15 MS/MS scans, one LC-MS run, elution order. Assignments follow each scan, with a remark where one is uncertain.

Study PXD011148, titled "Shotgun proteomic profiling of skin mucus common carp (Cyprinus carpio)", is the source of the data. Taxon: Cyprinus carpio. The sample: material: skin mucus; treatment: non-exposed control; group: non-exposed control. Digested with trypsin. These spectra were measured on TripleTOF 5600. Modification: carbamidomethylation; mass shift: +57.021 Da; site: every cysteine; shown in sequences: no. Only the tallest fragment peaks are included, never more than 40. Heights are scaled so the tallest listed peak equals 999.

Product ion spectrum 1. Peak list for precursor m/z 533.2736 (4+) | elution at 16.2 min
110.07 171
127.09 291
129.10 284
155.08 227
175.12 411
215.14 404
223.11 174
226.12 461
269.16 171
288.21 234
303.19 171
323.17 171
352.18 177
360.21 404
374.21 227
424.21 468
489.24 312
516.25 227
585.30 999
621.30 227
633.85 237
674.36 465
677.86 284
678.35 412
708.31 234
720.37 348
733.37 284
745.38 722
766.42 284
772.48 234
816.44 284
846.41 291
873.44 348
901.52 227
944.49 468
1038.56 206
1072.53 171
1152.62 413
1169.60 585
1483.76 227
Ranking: unassigned

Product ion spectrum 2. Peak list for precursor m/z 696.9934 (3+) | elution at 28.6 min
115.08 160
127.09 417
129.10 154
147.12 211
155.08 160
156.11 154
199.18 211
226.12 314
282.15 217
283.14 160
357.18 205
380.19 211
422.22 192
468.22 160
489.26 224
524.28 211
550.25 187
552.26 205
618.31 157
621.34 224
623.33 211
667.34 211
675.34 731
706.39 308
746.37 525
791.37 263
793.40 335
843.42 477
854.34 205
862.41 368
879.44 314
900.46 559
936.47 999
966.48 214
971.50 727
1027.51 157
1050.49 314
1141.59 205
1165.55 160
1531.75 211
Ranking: unknown

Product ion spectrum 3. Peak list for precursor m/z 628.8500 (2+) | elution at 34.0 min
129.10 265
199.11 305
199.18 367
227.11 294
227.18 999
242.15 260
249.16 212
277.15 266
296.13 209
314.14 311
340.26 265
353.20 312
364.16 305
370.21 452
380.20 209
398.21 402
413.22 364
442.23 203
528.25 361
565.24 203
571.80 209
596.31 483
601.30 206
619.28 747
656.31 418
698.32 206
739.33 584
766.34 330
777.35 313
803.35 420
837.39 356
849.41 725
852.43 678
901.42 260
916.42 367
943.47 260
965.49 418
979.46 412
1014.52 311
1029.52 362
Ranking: none found

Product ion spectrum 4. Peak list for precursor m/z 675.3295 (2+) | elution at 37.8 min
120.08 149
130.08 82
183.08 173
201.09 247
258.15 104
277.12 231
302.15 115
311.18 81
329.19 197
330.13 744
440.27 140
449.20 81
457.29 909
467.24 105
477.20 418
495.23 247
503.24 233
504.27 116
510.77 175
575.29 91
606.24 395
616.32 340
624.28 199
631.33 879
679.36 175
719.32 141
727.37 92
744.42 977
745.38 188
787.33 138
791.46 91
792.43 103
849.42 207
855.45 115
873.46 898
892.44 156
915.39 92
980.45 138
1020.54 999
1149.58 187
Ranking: none found

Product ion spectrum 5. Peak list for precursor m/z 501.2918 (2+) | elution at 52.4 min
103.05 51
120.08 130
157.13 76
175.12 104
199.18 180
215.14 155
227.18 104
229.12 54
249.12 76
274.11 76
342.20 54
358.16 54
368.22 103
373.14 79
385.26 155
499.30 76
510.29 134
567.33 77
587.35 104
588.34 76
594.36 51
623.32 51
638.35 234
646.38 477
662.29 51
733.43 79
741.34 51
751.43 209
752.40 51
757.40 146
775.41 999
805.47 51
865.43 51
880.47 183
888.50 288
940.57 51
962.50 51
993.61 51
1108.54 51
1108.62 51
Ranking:
1) LIEFNPLR - fairly high
Chemical formula: C47H76N12O12; Bonds covered: 5 of 7
Annotation:
m/z 120.08: F immonium
m/z 175.12: y1
m/z 199.18: a2
m/z 227.18: b2
m/z 368.22: y3-NH3
m/z 385.26: y3
m/z 499.30: y4
m/z 757.40: y6-H2O
m/z 775.41: y6
m/z 888.50: y7

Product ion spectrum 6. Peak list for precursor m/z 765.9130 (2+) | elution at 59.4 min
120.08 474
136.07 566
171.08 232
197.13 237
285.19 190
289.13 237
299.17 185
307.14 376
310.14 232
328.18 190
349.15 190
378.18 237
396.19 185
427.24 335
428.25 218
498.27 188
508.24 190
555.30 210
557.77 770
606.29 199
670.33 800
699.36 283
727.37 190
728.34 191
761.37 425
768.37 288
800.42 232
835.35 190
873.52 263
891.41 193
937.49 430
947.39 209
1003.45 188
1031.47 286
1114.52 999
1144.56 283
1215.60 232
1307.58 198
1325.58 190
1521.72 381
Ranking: unidentified

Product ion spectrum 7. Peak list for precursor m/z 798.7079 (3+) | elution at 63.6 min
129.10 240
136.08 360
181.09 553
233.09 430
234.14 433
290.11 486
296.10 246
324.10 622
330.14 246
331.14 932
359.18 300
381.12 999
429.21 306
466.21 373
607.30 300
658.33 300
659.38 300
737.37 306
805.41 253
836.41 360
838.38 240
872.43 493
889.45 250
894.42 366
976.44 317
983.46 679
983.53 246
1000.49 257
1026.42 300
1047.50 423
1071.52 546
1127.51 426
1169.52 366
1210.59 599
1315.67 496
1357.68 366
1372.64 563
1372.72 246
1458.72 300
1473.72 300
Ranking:
1) YCGLLENATGPFAQCHDIISK - fairly high
Chemical formula: C104H160N28O33S2; Bonds covered: 9 of 20
Annotation:
m/z 136.08: Y immonium
m/z 234.14: y2
m/z 296.10: a2
m/z 324.10: b2
m/z 331.14: internal CGL
m/z 381.12: b3
m/z 607.30: b5
m/z 658.33: y11^2
m/z 737.37: y13^2
m/z 872.43: y7
m/z 894.42: y16^2
m/z 983.46: y8-NH3
m/z 1000.49: y8
m/z 1071.52: y9
m/z 1315.67: y11
m/z 1473.72: y13

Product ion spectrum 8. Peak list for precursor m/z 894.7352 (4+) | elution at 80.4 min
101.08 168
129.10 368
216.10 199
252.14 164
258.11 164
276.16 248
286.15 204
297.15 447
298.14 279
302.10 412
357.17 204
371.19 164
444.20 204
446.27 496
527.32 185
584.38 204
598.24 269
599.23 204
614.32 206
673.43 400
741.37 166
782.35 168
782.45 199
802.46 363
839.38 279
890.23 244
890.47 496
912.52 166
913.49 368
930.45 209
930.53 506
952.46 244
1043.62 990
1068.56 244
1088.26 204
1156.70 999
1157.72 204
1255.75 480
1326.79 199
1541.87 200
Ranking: not identified

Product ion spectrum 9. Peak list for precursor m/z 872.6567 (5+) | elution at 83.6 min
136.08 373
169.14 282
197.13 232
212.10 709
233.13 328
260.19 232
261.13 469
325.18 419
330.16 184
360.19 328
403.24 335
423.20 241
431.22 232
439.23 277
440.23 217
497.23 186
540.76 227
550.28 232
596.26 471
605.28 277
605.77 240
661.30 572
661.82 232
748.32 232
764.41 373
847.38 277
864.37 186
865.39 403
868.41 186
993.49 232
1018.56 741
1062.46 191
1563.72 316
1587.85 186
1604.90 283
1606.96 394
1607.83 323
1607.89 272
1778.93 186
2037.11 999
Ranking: none found

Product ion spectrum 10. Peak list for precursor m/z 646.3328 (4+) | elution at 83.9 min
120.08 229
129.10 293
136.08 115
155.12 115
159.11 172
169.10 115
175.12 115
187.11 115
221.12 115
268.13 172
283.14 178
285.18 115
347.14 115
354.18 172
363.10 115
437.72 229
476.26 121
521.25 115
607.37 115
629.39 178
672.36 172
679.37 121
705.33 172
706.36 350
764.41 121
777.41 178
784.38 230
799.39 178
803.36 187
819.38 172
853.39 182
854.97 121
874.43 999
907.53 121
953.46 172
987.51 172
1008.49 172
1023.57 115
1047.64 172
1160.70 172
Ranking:
1) SVCSDILDVLDKHLIPAANTGESK - low
Annotation:
m/z 129.10: y1-H2O
m/z 159.11: a2
m/z 169.10: b2-H2O
m/z 347.14: b3
m/z 354.18: internal PAAN
m/z 363.10: internal CSD
m/z 437.72: y9^2
m/z 521.25: y5
m/z 874.43: y9
m/z 987.51: y10

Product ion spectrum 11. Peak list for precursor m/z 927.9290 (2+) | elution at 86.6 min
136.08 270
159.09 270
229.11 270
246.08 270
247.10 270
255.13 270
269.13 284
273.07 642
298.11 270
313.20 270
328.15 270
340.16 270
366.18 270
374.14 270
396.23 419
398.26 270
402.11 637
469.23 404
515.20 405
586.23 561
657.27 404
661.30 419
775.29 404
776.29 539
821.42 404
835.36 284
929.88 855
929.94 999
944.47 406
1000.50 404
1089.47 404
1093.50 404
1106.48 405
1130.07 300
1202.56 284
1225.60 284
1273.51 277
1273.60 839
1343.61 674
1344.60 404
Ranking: unassigned

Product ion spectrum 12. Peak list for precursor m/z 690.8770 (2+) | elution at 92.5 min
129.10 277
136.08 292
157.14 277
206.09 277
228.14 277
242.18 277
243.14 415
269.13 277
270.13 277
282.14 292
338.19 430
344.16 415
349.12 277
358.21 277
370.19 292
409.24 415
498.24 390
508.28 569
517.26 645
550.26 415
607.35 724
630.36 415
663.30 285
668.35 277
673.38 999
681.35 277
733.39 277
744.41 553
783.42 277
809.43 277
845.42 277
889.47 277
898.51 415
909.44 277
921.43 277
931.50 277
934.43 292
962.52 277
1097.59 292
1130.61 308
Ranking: unidentified

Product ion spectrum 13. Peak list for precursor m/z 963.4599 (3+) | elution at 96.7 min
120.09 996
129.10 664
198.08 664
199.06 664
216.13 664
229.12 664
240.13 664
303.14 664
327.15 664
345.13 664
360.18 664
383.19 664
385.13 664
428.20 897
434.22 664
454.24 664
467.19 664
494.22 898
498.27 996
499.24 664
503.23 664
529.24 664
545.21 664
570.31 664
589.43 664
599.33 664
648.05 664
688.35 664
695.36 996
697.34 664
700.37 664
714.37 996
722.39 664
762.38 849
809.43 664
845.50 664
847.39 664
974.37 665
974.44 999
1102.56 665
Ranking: none found

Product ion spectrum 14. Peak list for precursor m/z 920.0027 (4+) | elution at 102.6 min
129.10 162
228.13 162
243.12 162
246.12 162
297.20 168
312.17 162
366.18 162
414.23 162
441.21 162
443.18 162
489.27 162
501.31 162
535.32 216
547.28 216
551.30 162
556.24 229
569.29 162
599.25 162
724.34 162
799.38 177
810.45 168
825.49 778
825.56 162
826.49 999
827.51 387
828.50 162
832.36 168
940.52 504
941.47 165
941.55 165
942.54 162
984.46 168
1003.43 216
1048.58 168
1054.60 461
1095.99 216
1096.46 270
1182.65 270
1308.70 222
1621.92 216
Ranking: unassigned

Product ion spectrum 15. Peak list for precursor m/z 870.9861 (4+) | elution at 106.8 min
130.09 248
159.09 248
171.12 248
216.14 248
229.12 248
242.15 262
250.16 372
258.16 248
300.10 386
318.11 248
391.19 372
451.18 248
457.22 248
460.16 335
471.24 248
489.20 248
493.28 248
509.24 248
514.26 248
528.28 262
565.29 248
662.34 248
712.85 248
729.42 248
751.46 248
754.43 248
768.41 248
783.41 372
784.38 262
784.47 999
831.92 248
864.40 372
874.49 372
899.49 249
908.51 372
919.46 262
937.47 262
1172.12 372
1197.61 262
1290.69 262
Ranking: no confident match